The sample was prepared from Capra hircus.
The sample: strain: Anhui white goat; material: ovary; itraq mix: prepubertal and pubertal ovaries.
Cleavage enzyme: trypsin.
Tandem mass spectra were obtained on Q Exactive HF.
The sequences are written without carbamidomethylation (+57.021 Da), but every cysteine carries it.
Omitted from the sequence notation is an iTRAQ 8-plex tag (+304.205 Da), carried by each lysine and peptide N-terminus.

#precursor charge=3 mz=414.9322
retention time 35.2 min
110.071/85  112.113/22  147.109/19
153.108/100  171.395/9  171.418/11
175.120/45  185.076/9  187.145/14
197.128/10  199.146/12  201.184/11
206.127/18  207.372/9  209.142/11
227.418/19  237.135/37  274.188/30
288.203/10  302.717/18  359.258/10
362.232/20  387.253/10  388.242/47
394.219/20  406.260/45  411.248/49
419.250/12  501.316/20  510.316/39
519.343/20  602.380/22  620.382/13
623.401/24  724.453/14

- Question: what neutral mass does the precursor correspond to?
  Neutral mass = 3 × (m/z − 1.00728) = 1241.775 Da.

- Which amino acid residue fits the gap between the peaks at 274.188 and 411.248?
  For a gap of 137.060, the match is histidine (H), with residue mass 137.059.

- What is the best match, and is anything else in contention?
  1. TLTLVHVR 0.99

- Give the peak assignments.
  {"110.071": "immonium H", "175.120": "y_1", "206.127": "y_3++", "209.142": "int(VH-CO)", "237.135": "int(VH)", "274.188": "y_2", "394.219": "y_3-NH3", "406.260": "b_1", "411.248": "y_3", "510.316": "y_4", "519.343": "b_2", "602.380": "b_3-H2O", "623.401": "y_5", "724.453": "y_6"}